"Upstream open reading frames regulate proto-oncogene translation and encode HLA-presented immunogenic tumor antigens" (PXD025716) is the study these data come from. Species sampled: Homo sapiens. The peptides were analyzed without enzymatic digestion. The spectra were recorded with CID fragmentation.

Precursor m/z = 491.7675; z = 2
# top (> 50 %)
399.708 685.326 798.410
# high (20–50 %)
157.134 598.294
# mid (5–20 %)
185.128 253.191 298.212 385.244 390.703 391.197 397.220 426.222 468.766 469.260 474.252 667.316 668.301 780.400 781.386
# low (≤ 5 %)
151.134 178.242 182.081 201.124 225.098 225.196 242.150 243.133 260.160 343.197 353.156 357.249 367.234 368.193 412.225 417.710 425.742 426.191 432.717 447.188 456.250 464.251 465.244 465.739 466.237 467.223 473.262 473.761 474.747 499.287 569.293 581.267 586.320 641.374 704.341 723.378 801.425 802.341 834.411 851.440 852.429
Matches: {"ALISNSHQL": "very strong"}
Theoretical neutral mass: 981.5243 Da
Error: -4.0 ppm
Share of listed intensity explained: 85%
Bonds covered: 8 of 8
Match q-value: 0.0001
From protein: Transcription factor Maf (MAF, O75444)
Residues: 116-124
Neutral mass: 981.520 Da
Residues whose order the peaks leave open: none
Assigned peaks: y2 +QL (260.160) | y3 +H (397.220) | y5 +NS (598.294) | y6 +S (685.326) | y7 +I (798.410) | y7^2+ (399.708) | y8^2+ +L (456.250) | b2 +AL (185.128) | b3 +I (298.212) | b4 +S (385.244) | b5 +N (499.287) | b6 +S (586.320) | b7 +H (723.378) | b8 +Q (851.440) | b8^2+ (426.222) | y2-H2O (242.150) | y2-NH3 (243.133) | y4-H2O (466.237) | y4-NH3 (467.223) | y5-NH3 (581.267) | y6-H2O (667.316) | y6-NH3 (668.301) | y7-H2O (780.400) | y7-NH3 (781.386) | y7-H2O^2+ (390.703) | y7-NH3^2+ (391.197) | b4-H2O (367.234) | b6-NH3 (569.293) | b8-NH3 (834.411) | b8-NH3^2+ (417.710) | a2 (157.134) | a4 (357.249) | internal IS (201.124) | internal SH (225.098) | internal SHQ (353.156)